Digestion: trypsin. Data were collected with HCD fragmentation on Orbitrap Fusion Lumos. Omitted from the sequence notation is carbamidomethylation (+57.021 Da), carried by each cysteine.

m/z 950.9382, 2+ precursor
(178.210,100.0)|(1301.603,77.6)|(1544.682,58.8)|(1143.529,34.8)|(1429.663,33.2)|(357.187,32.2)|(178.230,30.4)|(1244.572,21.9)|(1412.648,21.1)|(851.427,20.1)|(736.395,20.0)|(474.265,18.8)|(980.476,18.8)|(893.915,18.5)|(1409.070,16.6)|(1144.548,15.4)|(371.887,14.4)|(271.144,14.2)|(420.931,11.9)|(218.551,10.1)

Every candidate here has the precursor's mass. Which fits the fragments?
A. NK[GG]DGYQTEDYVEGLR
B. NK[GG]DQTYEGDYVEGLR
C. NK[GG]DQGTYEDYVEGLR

The peptide is NK[GG]DQGTYEDYVEGLR (C).

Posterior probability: 99%
Labelled peaks: y11 at 1301.603, y13 at 1544.682, y9 at 1143.529, y12 at 1429.663, b2 at 357.187, y10 at 1244.572, y12-NH3 at 1412.648, y7 at 851.427, y6 at 736.395, y4 at 474.265, y8 at 980.476, y14^2+ at 893.915